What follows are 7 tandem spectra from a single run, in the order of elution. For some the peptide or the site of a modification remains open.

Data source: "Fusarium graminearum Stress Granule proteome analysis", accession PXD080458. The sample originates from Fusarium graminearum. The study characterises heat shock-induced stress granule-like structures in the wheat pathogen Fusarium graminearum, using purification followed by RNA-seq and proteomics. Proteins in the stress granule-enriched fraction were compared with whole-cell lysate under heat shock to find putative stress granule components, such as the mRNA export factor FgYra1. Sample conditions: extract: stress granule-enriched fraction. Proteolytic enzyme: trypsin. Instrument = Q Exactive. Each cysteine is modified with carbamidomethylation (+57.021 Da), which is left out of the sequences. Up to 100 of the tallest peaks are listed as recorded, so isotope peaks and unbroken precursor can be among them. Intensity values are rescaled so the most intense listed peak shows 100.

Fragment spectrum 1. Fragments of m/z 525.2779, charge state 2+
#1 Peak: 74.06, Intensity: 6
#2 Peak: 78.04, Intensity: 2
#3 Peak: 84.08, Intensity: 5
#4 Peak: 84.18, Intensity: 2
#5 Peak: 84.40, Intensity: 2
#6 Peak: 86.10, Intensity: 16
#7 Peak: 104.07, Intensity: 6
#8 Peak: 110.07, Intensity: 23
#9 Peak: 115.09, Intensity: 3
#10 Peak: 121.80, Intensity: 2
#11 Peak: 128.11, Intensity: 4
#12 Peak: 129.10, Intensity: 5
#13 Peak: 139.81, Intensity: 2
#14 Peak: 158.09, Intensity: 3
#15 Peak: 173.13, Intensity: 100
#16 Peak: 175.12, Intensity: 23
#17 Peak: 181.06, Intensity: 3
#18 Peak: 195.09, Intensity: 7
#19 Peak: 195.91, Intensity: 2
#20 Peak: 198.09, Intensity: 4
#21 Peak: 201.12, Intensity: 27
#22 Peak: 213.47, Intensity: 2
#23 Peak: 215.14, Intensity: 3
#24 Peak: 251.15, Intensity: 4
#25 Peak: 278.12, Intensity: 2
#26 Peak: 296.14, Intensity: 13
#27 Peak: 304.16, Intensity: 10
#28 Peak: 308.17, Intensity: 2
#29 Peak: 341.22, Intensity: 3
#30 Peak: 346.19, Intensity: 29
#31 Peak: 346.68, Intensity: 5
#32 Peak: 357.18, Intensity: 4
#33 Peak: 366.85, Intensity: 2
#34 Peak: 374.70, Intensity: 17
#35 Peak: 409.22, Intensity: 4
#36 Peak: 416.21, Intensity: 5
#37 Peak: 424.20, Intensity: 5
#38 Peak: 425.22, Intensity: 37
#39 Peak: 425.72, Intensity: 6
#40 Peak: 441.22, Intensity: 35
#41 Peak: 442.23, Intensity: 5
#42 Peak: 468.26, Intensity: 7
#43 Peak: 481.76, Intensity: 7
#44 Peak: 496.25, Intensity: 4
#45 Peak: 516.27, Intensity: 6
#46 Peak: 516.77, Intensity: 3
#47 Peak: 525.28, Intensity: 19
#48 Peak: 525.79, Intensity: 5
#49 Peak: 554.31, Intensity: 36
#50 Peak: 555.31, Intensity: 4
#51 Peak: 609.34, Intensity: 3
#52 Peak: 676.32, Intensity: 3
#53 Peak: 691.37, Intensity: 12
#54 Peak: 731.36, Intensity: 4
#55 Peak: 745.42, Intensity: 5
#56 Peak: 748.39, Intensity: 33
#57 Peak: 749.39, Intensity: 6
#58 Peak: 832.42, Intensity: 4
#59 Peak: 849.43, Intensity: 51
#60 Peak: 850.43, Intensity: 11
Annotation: -
Best hit: unidentified

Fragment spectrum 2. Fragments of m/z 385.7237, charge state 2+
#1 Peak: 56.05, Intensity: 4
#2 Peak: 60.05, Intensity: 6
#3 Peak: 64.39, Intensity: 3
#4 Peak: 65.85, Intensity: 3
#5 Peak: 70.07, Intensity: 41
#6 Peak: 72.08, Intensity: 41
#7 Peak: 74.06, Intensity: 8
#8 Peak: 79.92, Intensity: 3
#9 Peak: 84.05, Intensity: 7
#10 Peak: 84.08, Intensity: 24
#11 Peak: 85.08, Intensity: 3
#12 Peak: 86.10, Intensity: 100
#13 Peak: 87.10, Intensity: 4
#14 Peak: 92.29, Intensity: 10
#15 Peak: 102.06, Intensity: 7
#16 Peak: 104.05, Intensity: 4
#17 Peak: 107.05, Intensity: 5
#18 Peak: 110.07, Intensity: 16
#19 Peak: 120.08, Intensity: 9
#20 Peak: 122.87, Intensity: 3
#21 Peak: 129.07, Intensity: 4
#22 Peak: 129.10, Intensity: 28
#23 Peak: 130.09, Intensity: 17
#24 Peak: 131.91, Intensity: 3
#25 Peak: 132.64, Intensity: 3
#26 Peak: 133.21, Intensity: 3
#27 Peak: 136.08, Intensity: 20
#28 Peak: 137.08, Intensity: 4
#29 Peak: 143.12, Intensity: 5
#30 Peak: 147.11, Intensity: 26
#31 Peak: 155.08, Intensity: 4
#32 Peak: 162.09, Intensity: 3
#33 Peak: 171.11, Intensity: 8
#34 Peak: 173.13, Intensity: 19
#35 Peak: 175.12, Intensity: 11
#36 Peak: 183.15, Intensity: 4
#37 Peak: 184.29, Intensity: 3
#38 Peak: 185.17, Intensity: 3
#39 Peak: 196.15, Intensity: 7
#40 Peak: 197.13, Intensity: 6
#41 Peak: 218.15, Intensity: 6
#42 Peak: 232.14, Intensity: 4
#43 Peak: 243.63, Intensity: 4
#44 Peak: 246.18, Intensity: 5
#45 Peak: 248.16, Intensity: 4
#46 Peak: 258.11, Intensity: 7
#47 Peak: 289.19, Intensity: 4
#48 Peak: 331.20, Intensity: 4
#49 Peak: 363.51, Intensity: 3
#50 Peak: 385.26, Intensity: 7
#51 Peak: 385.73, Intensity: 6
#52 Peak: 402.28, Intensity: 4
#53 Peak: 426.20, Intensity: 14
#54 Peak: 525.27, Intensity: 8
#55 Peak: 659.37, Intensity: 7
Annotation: 147.11 [y1], 246.18 [y2], 402.28 [y4], 197.13 [b2], 426.20 [b5], 525.27 [b6], 129.10 [y1-H2O], 130.09 [y1-NH3], 385.73 [prec^2], 70.07 [Imm-P], 72.08 [Imm-V], 84.08 [Imm-K-NH3], 85.08 [Imm-K-NH3 M+1]
Best hit: VPGDGVVK - 55%; else PEQAVVK - 10%; else VPVDNVK - 5%

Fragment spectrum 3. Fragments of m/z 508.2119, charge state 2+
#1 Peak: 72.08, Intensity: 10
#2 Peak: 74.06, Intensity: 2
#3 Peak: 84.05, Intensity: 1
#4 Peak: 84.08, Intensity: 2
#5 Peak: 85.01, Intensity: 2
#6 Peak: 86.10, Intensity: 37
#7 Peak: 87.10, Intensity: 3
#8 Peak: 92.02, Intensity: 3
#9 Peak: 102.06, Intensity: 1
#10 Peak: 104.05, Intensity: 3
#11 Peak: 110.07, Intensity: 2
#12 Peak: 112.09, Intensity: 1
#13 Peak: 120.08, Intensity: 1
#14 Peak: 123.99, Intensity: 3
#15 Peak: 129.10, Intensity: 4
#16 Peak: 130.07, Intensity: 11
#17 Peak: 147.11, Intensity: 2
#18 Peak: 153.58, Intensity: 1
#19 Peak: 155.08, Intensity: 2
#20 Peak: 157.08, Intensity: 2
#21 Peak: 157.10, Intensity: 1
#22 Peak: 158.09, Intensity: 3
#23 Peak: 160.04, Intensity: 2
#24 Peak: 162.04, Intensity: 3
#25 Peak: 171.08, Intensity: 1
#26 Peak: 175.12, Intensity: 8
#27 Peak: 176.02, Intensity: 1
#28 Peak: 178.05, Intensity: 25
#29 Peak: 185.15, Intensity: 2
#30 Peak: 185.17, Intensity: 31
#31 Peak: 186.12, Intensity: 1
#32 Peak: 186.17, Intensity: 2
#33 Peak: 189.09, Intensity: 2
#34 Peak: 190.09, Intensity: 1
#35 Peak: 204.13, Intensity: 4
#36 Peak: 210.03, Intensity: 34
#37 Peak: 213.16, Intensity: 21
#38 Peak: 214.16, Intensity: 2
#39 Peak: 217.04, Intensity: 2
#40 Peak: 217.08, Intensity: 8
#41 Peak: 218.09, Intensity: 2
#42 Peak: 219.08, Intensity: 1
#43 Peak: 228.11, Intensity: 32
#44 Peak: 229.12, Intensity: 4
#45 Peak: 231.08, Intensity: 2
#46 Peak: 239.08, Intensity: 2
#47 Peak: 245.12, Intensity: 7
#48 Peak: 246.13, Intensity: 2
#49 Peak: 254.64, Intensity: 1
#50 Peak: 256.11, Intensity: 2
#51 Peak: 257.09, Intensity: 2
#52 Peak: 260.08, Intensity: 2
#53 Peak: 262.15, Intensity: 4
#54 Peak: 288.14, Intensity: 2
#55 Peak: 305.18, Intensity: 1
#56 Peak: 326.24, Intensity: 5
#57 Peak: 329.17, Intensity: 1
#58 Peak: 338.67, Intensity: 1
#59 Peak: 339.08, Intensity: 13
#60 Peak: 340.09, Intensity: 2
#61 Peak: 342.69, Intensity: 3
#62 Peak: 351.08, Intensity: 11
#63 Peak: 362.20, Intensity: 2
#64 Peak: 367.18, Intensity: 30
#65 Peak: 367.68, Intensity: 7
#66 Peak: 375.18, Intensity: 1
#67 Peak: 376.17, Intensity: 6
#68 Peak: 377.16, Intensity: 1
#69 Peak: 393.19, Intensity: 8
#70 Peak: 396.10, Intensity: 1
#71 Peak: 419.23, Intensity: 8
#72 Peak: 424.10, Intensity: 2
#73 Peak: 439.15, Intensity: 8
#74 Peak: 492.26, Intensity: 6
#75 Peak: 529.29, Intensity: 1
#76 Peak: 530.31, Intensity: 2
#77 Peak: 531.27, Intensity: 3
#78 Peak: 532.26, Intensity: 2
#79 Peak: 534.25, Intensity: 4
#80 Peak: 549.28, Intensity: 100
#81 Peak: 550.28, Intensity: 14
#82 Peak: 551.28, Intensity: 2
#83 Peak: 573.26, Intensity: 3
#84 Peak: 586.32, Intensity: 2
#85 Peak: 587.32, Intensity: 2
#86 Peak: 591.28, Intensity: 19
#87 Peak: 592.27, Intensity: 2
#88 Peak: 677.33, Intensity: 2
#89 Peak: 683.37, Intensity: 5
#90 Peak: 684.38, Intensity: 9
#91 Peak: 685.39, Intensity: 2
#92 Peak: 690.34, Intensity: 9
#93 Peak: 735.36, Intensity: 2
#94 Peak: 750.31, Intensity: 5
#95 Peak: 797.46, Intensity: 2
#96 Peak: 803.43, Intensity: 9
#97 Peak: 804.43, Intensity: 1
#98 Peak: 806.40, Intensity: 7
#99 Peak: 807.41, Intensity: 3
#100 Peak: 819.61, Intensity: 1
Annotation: -
Best hit: unassigned

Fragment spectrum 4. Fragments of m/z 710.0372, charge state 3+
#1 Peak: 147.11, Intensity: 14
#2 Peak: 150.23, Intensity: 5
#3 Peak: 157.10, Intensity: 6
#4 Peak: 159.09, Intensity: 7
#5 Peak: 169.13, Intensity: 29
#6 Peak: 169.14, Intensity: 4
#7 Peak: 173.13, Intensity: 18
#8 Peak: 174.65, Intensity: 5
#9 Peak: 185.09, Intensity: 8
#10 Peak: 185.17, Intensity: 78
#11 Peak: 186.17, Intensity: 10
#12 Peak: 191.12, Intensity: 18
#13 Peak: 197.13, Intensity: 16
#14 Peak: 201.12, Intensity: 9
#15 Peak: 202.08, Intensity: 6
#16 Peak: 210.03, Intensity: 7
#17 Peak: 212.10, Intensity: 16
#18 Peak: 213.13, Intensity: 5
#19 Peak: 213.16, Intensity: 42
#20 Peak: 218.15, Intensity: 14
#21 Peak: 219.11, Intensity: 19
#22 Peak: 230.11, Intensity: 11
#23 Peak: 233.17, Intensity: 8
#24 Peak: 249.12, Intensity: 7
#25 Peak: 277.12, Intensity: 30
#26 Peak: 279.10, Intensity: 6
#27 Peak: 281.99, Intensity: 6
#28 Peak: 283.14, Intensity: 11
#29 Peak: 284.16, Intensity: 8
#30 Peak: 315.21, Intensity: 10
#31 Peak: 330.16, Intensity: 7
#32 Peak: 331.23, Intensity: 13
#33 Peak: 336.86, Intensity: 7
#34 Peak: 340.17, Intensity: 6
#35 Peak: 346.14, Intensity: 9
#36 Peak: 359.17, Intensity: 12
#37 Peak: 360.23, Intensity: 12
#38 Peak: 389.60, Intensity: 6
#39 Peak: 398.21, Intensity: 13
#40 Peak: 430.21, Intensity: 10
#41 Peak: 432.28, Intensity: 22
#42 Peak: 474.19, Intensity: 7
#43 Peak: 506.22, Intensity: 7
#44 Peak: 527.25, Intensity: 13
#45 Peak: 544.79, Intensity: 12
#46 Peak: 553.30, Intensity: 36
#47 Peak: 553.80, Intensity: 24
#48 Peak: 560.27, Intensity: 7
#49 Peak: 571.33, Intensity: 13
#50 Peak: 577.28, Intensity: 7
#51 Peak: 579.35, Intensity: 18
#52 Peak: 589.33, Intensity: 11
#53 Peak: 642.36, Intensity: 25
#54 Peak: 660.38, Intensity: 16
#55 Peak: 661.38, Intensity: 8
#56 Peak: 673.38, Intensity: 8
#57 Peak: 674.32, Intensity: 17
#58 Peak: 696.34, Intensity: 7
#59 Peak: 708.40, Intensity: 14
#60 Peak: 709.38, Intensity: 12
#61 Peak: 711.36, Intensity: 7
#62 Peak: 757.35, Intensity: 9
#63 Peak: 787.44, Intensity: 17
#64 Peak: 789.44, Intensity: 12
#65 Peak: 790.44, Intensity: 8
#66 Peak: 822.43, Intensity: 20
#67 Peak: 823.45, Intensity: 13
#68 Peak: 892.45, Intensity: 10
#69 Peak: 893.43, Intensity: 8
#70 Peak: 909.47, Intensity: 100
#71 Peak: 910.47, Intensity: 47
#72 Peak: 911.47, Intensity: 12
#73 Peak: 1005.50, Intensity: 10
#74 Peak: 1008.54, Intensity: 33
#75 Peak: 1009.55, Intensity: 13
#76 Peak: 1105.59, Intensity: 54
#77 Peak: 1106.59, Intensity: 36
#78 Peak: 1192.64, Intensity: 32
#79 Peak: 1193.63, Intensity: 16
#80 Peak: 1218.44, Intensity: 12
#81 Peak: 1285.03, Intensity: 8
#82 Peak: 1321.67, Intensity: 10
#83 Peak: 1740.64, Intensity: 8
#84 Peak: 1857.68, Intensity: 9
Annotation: -
Best hit: no peptide assigned

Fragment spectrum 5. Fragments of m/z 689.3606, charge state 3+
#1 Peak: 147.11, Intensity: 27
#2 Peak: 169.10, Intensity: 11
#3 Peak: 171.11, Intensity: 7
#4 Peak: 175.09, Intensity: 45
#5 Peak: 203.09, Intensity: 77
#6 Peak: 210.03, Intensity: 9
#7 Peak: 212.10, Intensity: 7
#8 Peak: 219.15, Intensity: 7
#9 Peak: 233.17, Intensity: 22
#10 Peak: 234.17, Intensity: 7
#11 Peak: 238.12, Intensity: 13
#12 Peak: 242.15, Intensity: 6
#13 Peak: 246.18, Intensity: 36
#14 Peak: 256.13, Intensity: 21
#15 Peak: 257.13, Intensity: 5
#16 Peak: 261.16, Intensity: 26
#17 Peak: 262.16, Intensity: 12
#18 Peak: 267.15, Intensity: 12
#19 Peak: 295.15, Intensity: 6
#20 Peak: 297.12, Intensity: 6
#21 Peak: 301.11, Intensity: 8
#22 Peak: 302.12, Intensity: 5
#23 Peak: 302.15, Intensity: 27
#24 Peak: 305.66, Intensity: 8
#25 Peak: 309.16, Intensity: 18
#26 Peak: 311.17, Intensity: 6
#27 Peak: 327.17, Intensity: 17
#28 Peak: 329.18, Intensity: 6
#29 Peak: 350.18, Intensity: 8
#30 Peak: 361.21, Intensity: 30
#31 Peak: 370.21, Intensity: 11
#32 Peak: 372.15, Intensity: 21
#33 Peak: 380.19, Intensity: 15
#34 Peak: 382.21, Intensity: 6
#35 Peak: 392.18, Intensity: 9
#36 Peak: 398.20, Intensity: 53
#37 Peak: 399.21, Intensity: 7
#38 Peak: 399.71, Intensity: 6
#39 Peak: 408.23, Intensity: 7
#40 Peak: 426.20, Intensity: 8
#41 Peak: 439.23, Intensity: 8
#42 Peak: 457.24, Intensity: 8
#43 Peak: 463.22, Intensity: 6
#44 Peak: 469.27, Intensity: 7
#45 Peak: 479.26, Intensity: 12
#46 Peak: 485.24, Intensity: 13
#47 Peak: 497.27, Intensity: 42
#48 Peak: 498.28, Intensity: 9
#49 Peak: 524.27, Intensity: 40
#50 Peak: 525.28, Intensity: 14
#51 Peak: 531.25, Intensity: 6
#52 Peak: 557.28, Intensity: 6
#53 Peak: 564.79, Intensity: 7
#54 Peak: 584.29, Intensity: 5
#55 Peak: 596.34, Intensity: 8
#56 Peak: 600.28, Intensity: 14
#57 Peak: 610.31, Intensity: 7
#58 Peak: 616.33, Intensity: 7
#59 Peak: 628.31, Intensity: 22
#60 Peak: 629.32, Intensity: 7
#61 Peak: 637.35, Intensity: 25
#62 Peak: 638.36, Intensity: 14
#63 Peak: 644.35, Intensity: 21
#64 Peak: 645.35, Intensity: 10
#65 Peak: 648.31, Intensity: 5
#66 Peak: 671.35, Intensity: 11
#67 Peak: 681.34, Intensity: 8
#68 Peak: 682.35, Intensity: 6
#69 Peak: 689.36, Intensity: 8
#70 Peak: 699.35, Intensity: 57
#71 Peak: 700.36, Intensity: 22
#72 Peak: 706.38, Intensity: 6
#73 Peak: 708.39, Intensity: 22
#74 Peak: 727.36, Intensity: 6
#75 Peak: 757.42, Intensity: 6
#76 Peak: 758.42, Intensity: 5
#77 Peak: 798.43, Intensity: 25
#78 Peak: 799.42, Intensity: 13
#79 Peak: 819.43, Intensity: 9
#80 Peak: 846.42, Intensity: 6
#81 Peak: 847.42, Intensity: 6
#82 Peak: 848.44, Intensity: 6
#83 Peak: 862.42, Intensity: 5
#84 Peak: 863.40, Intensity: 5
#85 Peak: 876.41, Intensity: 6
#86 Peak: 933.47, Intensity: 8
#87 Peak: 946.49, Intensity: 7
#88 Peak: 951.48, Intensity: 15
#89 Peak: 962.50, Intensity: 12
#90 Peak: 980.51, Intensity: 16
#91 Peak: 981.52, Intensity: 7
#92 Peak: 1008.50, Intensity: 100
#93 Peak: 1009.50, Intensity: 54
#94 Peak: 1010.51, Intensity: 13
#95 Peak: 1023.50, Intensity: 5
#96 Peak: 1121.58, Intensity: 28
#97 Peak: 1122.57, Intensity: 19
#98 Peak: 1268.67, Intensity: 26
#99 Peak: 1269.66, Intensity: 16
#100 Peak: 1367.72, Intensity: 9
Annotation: -
Best hit: unidentified

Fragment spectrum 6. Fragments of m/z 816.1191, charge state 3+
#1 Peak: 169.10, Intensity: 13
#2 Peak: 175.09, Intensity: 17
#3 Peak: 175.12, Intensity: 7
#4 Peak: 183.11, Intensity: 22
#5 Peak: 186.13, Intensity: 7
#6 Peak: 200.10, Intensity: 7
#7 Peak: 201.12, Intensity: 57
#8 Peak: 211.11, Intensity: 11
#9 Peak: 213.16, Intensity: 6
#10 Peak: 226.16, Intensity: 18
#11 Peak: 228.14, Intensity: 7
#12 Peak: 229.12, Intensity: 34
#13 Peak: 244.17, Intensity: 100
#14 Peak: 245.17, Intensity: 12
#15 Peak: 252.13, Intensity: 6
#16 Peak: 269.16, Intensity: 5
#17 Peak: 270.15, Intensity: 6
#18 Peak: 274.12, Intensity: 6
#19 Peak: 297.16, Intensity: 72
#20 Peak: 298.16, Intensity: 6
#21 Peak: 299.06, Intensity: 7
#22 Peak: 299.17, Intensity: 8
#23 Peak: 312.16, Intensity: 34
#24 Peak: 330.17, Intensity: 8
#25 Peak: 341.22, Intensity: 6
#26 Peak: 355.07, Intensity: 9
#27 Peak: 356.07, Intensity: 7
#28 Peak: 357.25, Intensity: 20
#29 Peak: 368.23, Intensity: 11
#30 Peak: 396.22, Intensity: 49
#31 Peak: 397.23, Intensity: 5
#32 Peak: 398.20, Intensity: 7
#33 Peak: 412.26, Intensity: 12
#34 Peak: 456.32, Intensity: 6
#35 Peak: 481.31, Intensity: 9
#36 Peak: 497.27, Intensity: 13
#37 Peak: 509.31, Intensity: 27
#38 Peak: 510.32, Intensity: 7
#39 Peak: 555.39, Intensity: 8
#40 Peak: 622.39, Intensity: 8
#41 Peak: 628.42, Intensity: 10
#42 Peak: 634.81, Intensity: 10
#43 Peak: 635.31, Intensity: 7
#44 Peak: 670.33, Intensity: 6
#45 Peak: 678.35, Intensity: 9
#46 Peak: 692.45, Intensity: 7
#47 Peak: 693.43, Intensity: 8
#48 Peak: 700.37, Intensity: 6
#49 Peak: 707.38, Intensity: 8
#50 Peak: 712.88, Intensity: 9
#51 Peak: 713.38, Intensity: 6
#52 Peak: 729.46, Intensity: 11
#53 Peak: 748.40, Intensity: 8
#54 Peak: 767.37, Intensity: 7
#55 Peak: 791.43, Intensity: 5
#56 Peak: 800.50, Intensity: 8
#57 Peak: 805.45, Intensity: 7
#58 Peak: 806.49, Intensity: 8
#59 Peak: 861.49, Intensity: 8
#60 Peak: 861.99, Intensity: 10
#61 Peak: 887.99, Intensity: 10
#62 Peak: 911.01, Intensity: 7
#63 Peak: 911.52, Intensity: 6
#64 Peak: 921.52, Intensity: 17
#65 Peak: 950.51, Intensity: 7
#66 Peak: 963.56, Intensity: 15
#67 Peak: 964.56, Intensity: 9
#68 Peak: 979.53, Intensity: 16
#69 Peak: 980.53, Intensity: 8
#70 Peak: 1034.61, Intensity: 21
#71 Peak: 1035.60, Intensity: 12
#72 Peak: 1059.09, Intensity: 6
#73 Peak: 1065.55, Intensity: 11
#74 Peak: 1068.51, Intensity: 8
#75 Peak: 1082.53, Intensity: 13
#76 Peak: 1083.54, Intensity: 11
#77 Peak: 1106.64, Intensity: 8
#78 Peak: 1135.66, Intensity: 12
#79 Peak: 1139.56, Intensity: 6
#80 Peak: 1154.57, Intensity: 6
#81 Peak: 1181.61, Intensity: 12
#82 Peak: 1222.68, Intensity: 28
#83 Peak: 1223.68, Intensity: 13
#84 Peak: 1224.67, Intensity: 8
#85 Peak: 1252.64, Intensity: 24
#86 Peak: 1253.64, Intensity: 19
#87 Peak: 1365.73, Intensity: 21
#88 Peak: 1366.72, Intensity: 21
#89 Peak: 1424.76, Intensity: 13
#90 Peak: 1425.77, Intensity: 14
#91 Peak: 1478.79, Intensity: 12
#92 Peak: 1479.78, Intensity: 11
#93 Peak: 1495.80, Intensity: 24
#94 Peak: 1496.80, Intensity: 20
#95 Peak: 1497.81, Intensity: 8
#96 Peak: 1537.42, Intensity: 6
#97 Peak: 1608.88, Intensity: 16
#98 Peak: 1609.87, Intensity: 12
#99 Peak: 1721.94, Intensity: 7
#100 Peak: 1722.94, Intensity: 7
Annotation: -
Best hit: unidentified

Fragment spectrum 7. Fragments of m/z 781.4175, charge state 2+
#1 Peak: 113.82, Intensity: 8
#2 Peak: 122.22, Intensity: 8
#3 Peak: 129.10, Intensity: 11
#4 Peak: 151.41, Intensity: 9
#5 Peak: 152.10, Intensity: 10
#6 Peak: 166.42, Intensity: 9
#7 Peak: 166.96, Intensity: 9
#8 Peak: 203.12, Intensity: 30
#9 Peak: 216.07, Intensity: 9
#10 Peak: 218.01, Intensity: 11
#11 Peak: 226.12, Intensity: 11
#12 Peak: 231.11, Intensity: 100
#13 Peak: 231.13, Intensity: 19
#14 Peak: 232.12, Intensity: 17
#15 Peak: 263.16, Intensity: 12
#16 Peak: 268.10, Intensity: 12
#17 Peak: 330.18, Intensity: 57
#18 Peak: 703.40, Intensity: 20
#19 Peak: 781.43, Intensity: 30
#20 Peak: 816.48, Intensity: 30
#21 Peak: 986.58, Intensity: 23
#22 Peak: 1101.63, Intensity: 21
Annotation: 703.40 [y7], 816.48 [y8], 231.11 [b2], 129.10 [y1-H2O], 203.12 [a2], 232.12 [b2 M+1]
Best hit: MVTGDNKITAEAIAK - 60%